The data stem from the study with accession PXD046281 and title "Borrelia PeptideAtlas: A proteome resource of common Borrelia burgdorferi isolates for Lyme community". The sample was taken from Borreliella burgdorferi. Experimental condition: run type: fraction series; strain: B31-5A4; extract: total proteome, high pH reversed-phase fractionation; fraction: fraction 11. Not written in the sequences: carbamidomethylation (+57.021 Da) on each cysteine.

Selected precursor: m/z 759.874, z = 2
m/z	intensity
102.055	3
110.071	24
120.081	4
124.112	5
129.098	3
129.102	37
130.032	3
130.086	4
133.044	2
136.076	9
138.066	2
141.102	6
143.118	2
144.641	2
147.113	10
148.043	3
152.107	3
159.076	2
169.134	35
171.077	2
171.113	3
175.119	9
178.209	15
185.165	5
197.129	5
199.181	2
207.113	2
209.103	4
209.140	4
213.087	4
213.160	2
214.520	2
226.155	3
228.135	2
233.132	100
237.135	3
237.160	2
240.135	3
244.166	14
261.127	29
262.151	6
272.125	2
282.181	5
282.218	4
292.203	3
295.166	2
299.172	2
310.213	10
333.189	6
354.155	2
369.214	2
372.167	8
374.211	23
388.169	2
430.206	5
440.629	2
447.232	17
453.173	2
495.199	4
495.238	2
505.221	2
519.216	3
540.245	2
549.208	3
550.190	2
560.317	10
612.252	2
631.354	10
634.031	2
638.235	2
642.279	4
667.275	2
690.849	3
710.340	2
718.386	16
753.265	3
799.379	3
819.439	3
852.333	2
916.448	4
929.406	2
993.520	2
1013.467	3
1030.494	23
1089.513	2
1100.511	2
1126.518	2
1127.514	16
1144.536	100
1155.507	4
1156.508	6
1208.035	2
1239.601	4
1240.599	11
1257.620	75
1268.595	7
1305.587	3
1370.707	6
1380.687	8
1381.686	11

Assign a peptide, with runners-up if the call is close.
M[Oxidation]IIDY[Phospho]KGNLIDK
Chance of being right: 0.99
Also possible: -

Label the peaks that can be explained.
147.113,y1
1030.494,y8
261.127,b2
374.211,b3
129.102,y1-H2O
130.086,y1-NH3
1013.467,y8-NH3
197.129,b2-CH4SO
310.213,b3-CH4SO
1126.518,b9-H2O
1239.601,b10-H2O
233.132,a2
228.135,internal NL
136.076,imm Y

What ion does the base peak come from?
The ion observed at m/z 233.132 is a2. It represents the first 2 residues (MI), charge 1+, minus CO.

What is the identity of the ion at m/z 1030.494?
The ion y8 accounts for m/z 1030.494: the last 8 residues (YKGNLIDK), charge 1+.

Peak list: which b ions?
b2 and b3.

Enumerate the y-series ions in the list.
y1 and y8.